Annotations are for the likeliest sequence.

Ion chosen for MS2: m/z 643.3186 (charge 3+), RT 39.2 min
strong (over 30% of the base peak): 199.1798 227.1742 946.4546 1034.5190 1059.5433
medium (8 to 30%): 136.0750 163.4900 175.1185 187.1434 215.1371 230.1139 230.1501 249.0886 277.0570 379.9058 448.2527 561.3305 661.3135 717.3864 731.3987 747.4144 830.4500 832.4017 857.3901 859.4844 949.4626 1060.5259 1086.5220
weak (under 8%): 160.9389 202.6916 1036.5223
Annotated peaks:
175.1185  y1
187.1434  a2
215.1371  b2
448.2527  y4
561.3305  y5
747.4144  y6
857.3901  y14(2+)
949.4626  y8
1086.5220  y9
Plausible peptides:
1. LTQTNHFHSDWISSVR (prob. 90%)
Modified residues: none; Chemical formula: C85H126N26O26; Error: +0.2 ppm; Explained intensity: 22%; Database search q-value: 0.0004; Species: Paramecium tetraurelia; Precursor neutral mass: 1926.934 Da

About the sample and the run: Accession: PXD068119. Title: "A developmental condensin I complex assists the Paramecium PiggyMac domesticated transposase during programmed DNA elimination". The sample was sourced from Paramecium tetraurelia. Protease: trypsin. Data were collected on timsTOF Pro 2.